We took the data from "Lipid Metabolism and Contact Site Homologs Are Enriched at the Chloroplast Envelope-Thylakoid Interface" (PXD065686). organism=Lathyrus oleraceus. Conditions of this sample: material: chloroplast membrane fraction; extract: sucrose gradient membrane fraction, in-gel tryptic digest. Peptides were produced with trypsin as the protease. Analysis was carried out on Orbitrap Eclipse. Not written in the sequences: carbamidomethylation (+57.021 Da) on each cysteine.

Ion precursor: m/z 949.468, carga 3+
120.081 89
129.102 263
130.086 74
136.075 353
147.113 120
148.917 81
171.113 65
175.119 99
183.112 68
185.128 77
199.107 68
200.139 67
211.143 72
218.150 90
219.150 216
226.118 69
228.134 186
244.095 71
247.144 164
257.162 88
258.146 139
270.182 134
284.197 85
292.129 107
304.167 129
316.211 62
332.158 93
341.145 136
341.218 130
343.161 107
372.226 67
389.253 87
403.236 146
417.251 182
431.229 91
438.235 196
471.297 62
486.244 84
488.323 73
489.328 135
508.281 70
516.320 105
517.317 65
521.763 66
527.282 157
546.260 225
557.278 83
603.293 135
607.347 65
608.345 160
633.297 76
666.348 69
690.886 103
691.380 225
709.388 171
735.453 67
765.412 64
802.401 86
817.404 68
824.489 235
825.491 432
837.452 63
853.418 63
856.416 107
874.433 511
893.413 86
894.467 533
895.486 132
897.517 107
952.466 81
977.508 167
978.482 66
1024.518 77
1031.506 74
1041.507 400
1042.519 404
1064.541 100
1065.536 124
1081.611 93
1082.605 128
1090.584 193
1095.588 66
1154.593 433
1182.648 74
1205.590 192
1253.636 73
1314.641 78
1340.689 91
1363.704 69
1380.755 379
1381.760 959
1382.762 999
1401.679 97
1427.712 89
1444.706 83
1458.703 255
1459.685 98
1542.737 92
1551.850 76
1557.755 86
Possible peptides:
1) IAVQDPSYPAYVDSSVIM[Oxidation]GQTGLYQK: 99%
Modifications: oxidation on M18; Formula: C127H196N30O42S; Share of listed intensity explained: 42%; Cleavages seen: 18 of 25
Assigned peaks: y8 (894.467); b8 (874.433); y10 (1154.593); b10 (1042.519); y9 (1041.507); imm. Y (136.075); y1-H2O (129.102); internal PAYVD (546.260); y6-H2O (691.380); y3 (438.235); y10-CH4SO (1090.584); b11 (1205.590); y6 (709.388); y9-CH4SO (977.508); y5 (608.345); b5 (527.282); y2-NH3 (258.146); internal QDP (341.145); y1 (147.113); b8-H2O (856.416); internal VQD (343.161); b13-H2O (1401.679); internal YPA (332.158); y14 (1542.737); internal PAYV (431.229); y12 (1340.689); y13 (1427.712); y2-H2O (257.162); b3 (284.197); b2 (185.128); b10-H2O (1024.518); y1-NH3 (130.086); y11 (1253.636); y18-NH3^2 (978.482); y7 (837.452)